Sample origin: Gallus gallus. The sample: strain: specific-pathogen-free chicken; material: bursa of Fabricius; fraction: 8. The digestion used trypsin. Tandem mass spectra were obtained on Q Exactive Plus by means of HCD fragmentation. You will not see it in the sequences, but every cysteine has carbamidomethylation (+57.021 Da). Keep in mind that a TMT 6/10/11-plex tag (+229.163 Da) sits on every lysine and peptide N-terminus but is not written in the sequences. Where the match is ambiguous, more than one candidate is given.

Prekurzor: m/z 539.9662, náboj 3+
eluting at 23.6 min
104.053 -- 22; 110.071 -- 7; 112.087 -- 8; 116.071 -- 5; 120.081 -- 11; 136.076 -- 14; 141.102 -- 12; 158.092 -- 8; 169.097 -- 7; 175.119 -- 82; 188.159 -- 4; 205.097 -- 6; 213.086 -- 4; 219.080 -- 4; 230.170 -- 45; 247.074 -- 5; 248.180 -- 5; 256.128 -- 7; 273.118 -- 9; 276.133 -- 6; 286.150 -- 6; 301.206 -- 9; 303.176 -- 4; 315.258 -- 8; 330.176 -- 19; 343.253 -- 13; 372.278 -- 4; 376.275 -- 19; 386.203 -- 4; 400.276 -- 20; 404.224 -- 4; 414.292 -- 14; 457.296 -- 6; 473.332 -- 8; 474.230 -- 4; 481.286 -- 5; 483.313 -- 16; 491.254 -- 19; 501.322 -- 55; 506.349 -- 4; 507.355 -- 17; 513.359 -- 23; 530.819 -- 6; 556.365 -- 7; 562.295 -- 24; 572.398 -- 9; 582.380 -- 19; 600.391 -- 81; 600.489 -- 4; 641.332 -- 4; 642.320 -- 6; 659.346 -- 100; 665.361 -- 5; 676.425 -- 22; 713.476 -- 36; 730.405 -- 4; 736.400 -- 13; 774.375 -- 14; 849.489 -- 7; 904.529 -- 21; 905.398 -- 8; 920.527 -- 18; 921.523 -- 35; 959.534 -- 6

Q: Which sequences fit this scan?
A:
1) AVTVIMDPASTQR - 99%

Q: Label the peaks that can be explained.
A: 659.346 -> y6; 175.119 -> y1; 600.391 -> b4; 501.322 -> b3; 230.170 -> whole tag; 713.476 -> b5; 562.295 -> y5; 104.053 -> imm(M); 400.276 -> b2; 330.176 -> y6^2; 491.254 -> y4; 582.380 -> b4-18; 483.313 -> b3-18; 774.375 -> y7; 141.102 -> internal-PA-28; 301.206 -> b1; 572.398 -> a4; 158.092 -> y1-17; 473.332 -> a3; 112.087 -> imm(R-17); 169.097 -> internal-PA; 256.128 -> internal-PAS; 642.320 -> y6-17; 959.534 -> b7; 286.150 -> y2-17; 247.074 -> internal-MD; 303.176 -> y2; 404.224 -> y3; 641.332 -> y6-18; 219.080 -> internal-MD-28; 474.230 -> y4-17; 372.278 -> a2; 213.086 -> internal-DP

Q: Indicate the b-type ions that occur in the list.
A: b1, b2, b3, b4, b5 and b7.